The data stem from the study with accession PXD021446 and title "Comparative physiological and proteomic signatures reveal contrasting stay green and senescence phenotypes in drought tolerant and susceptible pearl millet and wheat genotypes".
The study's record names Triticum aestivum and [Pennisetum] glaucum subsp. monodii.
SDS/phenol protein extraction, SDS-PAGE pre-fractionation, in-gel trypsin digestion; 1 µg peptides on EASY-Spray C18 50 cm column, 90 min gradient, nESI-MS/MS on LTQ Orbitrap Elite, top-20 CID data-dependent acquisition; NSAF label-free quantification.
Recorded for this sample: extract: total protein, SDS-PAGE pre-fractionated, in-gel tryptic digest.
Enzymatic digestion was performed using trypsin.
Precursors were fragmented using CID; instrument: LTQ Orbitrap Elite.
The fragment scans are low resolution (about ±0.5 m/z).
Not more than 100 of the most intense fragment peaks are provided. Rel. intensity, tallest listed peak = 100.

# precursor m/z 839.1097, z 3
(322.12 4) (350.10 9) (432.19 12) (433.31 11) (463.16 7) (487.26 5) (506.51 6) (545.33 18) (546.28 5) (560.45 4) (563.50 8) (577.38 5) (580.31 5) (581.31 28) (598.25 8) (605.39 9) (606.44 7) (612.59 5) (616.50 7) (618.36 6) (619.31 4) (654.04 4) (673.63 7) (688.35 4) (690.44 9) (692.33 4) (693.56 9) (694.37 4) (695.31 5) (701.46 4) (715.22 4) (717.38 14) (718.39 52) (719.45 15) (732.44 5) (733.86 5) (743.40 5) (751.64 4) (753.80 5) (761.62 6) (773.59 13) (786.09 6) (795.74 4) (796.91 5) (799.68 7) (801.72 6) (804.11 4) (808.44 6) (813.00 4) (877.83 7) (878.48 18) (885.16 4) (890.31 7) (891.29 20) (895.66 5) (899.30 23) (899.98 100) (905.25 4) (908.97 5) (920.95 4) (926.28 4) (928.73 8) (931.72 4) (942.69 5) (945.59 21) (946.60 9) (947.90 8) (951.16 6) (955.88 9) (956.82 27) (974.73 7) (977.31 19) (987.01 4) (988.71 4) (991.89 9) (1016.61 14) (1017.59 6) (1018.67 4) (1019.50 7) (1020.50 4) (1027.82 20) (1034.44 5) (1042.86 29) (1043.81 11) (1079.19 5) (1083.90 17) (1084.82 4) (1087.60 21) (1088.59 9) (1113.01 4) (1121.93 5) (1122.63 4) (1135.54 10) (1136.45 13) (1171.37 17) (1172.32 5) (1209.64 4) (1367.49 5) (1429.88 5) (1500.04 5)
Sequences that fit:
  YWIAALPVADDNVAAGK[Carbamyl]TALWAR: 90%
Precursor error: +2.1 ppm
Intensity explained: 35%
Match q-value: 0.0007
Precursor neutral mass: 2514.307 Da
Order not fixed by the main ion series: Y1-W2, P7-V13, G16-K17
Fragment annotation: 322.12 a2, 350.10 b2, 432.19 y3, 463.16 b3, 545.33 y4, 546.28 y4 iso1, 598.25 y5-18, 605.39 b5, 616.50 y5, 690.44 a6, 717.38 y6, 718.39 b6, 719.45 b6 iso1, 945.59 y8, 946.60 y8 iso1, 955.88 y18^2, 991.89 y19^2, 1016.61 y9, 1017.59 y9 iso1, 1042.86 b20^2, 1083.90 y21^2, 1087.60 y10, 1088.59 y10 iso1, 1135.54 b21^2, 1171.37 b22^2